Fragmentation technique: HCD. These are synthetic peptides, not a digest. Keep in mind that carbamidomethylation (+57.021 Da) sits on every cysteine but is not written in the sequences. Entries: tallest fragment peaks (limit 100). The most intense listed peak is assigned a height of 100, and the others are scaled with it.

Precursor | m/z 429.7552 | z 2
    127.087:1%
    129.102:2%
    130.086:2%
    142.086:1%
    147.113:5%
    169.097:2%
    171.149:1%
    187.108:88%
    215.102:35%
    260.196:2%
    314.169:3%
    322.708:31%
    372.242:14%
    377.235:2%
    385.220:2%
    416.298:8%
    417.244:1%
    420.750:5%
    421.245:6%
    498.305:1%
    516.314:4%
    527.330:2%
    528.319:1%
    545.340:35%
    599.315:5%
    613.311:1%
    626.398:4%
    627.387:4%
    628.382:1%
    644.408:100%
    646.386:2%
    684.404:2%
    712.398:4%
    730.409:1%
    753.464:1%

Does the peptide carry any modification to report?
No modifications to list.

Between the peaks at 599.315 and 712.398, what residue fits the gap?
The match is leucine or isoleucine (L/I): gap 113.083, residue mass 113.084.

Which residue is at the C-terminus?
Lysine (K).

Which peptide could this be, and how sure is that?
#1 DVVERIK [99%]

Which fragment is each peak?
y5 = 644.408, a2 = 187.108, b2 = 215.102, y4 = 545.340, y5++ = 322.708, y6++ = 372.242, y3 = 416.298, precursor-NH3++ = 421.245, y1 = 147.113, precursor-H2O++ = 420.750, b5 = 599.315, b6 = 712.398, y5-NH3 = 627.387, y5-H2O = 626.398, b3 = 314.169, y4-H2O = 527.330, y1-NH3 = 130.086, y1-H2O = 129.102, int. VER = 385.220, a6 = 684.404, y2 = 260.196, int. VERI = 498.305

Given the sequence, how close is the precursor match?
The computed m/z is 429.7558; the error is therefore -1.4 ppm.

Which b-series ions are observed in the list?
b2, b3, b5 and b6.

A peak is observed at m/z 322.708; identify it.
m/z 322.708 is labelled y5++, which refers to the last 5 residues (VERIK), charge 2+.